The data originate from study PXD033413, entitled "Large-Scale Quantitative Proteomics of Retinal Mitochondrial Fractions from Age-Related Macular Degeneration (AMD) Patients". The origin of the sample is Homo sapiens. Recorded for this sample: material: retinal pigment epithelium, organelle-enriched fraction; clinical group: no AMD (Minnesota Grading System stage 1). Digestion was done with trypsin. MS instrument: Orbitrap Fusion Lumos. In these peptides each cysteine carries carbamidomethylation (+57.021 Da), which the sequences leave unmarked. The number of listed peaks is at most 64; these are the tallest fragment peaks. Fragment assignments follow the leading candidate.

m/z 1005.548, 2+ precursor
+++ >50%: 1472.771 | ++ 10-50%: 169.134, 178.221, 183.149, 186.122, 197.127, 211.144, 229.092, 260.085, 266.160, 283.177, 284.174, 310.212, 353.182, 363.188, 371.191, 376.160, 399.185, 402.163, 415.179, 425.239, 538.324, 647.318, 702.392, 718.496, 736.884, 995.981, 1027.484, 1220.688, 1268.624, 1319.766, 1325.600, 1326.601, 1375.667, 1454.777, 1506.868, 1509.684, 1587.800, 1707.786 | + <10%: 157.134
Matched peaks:
183.149 → a2
211.144 → b2
266.160 → y2-H2O
284.174 → y2
310.212 → b3
425.239 → internal PVID
538.324 → b5
736.884 → y13(2+)
1472.771 → y13
1587.800 → y14
Peptide call: LPVIDPESGNTLYILTHK 0.90
Chemical formula: C92H148N22O28
Calculated mass: 2009.0833 Da
Share of listed intensity explained: 40%
Backbone bonds with an ion: 5 of 17
From protein: 5'-AMP-activated protein kinase subunit gamma-1 (PRKAG1, P54619)
Protein positions: 153-170
Species: Homo sapiens
Order taken from the database: L1-P2, P6-T16, H17-K18